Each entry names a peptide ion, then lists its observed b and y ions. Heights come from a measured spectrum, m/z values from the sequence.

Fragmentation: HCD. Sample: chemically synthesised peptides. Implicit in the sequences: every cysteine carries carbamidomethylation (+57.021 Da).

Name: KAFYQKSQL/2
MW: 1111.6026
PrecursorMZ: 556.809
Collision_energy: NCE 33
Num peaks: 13
132.102 18 y1
200.139 47 b2
260.160 18 y2
347.208 38 b3
427.232 21 b7++
475.287 88 y4
491.261 24 b8++
510.271 26 b4
603.346 47 y5
638.330 68 b5
766.425 100 b6
913.478 76 y7
984.515 56 y8

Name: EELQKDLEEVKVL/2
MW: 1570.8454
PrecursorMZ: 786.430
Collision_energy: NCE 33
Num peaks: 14
231.170 22 y2
259.092 75 b2
359.265 65 y3
372.177 99 b3
458.334 18 y4
500.235 20 b4
628.330 16 b5
720.883 100 b12++
743.357 82 b6
856.441 50 b7
985.484 56 b8
1072.625 15 y9
1114.526 56 b9
1213.595 53 b10

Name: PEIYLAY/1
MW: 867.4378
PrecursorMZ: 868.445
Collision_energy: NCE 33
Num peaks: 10
182.081 3 y1
227.103 100 b2
253.118 5 y2
340.187 99 b3
366.202 2 y3
503.250 42 b4
529.266 3 y4
616.334 10 b5
642.350 3 y5
687.371 6 b6

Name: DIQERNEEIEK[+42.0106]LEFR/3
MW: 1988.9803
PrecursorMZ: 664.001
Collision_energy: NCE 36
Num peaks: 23
175.119 32 y1
226.119 3 y3++
229.118 19 b2
322.187 87 y2
357.177 10 b3
367.713 3 y5++
451.230 47 y3
486.219 2 b4
564.314 81 y4
642.321 7 b5
734.420 80 y5
752.891 18 y11++
756.363 8 b6
817.413 32 y12++
863.462 100 y6
881.442 89 y13++
885.406 37 b7
976.546 36 y7
1014.449 90 b8
1105.589 11 y8
1127.533 10 b9
1256.575 15 b10
1348.674 3 y10

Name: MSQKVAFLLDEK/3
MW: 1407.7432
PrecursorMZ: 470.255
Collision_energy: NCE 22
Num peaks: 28
147.113 2 y1
219.080 8 b2
252.637 3 y4++
276.155 22 y2
287.655 2 b5++
309.179 13 y5++
323.173 5 b6++
382.713 15 y6++
391.182 10 y3
396.707 6 b7++
418.232 2 y7++
453.249 6 b8++
475.233 2 b4
504.266 34 y4
509.791 1 b9++
531.813 6 y9++
567.305 6 b10++
574.302 3 b5
595.843 11 y10++
617.350 21 y5
639.359 100 y11++
645.339 10 b6
764.419 11 y6
792.407 12 b7
835.456 6 y7
905.491 4 b8
934.524 3 y8
1062.619 2 y9

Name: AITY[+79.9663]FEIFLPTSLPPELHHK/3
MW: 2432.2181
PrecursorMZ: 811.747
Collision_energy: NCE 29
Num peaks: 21
185.128 8 b2
286.176 3 b3
421.231 3 y3
429.235 32 y7++
529.206 3 b4
534.315 2 y4
628.343 20 y11++
684.885 8 y12++
760.410 9 y6
805.317 8 b6
814.962 2 y14++
857.463 100 y7
918.401 14 b7
953.017 3 y16++
970.547 4 y8
1057.579 8 y9
1065.469 22 b8
1125.056 4 y18++
1158.627 3 y10
1178.553 15 b9
1255.679 29 y11

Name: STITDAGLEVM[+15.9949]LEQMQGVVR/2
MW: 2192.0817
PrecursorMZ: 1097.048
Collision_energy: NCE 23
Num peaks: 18
175.119 60 y1
430.277 60 y4
558.336 40 y5
589.283 20 b6
646.304 20 b7
689.376 40 y6
759.388 40 b8
817.435 40 y7
888.431 60 b9
946.477 100 y8
987.499 40 b10
1059.562 40 y9
1134.535 20 b11
1206.597 100 y10
1247.619 20 b12
1305.665 80 y11
1434.708 80 y12
1604.813 40 y14

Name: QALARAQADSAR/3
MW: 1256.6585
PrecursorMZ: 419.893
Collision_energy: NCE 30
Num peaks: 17
175.119 38 y1
200.103 6 b2
246.156 2 y2
270.666 2 b5++
313.187 1 b3
333.188 44 y3
437.728 23 y8++
448.215 22 y4
473.247 97 y9++
506.762 1 b10++
519.252 28 y5
529.789 100 y10++
542.281 2 b11++
565.307 31 y11++
611.362 11 b6
647.311 5 y6
718.348 9 y7

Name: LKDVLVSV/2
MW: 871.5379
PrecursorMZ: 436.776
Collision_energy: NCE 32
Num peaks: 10
118.086 45 y1
205.118 100 y2
242.186 9 b2
304.187 2 y3
357.213 15 b3
456.282 24 b4
569.366 26 b5
668.434 12 b6
755.466 4 b7
759.461 2 y7

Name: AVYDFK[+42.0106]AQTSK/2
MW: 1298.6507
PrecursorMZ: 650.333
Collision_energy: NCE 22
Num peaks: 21
147.113 3 y1
171.113 25 b2
234.145 7 y2
334.176 9 b3
335.193 12 y3
426.235 5 y7++
449.203 8 b4
463.251 9 y4
483.748 1 y8++
534.288 21 y5
565.280 100 y9++
596.271 8 b5
614.814 5 y10++
704.394 18 y6
766.377 8 b6
837.414 5 b7
851.462 18 y7
965.473 5 b8
966.489 34 y8
1066.520 2 b9
1129.552 47 y9

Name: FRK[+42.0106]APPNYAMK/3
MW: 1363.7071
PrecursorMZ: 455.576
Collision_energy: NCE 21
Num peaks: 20
147.113 9 y1
237.645 17 b3++
273.163 48 b4++
278.153 2 y2
321.690 100 b5++
349.190 7 y3
362.178 2 y6++
370.216 21 b6++
410.705 97 y7++
427.238 16 b7++
446.223 8 y8++
474.282 18 b3
508.769 4 b8++
512.254 16 y4
544.288 3 b9++
545.319 98 b4
609.808 2 b10++
626.297 24 y5
723.349 95 y6
820.402 49 y7

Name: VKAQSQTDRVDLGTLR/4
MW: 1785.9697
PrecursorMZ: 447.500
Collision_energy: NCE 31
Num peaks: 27
175.119 13 y1
195.129 2 y3++
223.640 1 y4++
228.171 8 b2
257.653 3 b5++
288.203 11 y2
299.208 2 b3
389.251 13 y3
427.266 3 b4
446.272 37 y4
465.280 17 y8++
507.770 1 b9++
514.298 6 b5
522.793 24 y9++
557.304 13 b10++
559.356 18 y5
563.308 24 y15+++
573.317 100 y10++
614.818 19 b11++
637.347 12 y11++
642.357 2 b6
674.383 4 y6
680.863 13 y12++
744.892 4 y13++
773.452 2 y7
780.410 7 y14++
858.432 1 b8